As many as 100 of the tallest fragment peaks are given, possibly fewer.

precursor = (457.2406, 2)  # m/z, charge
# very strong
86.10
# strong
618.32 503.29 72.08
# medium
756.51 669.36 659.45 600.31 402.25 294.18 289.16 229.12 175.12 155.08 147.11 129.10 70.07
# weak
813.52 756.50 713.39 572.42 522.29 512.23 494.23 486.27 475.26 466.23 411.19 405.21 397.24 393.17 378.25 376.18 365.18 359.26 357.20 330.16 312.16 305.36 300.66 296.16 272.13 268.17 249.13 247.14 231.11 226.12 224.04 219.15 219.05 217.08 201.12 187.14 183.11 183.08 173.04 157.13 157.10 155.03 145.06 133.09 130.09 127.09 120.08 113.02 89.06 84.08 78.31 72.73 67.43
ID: (pyro)-QALDTLNR
Reliability: 0.99
Next best: n/a
Calculated mass: 912.4665 Da
Explained intensity: 58%
Bond coverage: 6 of 7
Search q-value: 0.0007
Stretches of unproven order: Q1-A2
Assignments: 86.10 immonium L/I, 155.08 a2, 175.12 y1, 183.08 b2, 201.12 int LD-CO, 217.08 int DT, 229.12 int LD, 268.17 a3, 272.13 y2-NH3, 289.16 y2, 296.16 b3, 300.66 y5-H2O 2+, 312.16 int LDT-H2O, 330.16 int LDT, 357.20 y6-H2O 2+, 393.17 b4-H2O, 402.25 y3, 411.19 b4, 494.23 b5-H2O, 503.29 y4, 512.23 b5, 600.31 y5-H2O, 618.32 y5, 713.39 y6-H2O

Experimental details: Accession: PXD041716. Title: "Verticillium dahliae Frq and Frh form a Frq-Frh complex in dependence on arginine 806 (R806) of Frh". The material is from Verticillium dahliae JR2. Conditions of this sample: strain: JR2; material: mycelium; medium: simulated xylem medium; time: 2 days; extract: GFP pull-down eluate. Digestion of the proteins employed trypsin. Note that the instrument was Q Exactive HF. Where isotope peaks gave a fragment's charge, it was converted to its singly charged m/z.